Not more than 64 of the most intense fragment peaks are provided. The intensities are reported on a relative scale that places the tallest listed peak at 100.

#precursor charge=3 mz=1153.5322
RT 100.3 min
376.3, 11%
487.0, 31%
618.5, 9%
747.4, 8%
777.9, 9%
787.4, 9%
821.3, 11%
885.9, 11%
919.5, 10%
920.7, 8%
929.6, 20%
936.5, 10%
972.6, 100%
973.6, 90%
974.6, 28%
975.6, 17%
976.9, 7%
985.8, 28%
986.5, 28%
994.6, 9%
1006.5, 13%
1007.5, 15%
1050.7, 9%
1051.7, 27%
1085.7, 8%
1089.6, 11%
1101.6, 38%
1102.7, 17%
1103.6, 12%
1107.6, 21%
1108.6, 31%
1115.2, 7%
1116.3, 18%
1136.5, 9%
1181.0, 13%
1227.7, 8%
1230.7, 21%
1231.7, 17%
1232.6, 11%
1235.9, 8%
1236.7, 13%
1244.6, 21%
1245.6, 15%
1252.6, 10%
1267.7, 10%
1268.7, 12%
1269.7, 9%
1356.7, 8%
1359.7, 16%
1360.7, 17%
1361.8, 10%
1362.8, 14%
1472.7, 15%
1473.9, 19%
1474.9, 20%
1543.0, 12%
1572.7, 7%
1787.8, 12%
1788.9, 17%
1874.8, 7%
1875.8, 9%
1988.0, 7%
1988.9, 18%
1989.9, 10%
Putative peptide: (tmt)-SISC(cam)EEATC(cam)SDTSESILEEEPQENQK(tmt) (confidence 90%)
Mods: a TMT 6/10/11-plex tag on the N-terminus, carbamidomethylation on C4, carbamidomethylation on C9 and a TMT 6/10/11-plex tag on K26 | Elemental formula: C134[13C]8H230N34[15N]2O59S2 | Calculated mass: 3457.5754 Da | Intensity explained: 34% | Bond coverage: 11 of 25 | From protein: Unconventional prefoldin RPB5 interactor 1 (URI1, O94763) | Protein's organism: Homo sapiens | Measured neutral mass: 3457.575 Da | Order not shown by the fragments: S1-A7, S10-I16, P21-Q22, N24-Q25
Interpreted peaks: y1 376.3, y3 618.5, y4 747.4, y6 972.6, y6^2+ 487.0, y7 1101.6, y8 1230.7, y9 1359.7, y10 1472.7, b7 1006.5, b8 1107.6, b9 1267.7, b17^2+ 1050.7, b18^2+ 1115.2, b22^2+ 1356.7, b8-H2O 1089.6, y7 M+1 1102.7, y8 M+1 1231.7

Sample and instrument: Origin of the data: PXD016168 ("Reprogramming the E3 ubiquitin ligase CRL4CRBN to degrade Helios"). Source species: Homo sapiens. Sample conditions: run type: fraction series; strain: Jurkat; material: cells; health: T-cell acute lymphoblastic leukemia cell line; time: 4 hours; tmt channels: vehicle (DMSO) x3, ALV1 1 µM, ALV2 1 µM; fraction: 19. Proteolysis was carried out with trypsin. Which instrument and fragmentation? Orbitrap Fusion Lumos and CID. Fragment masses are of low resolution, good to about 0.5 m/z.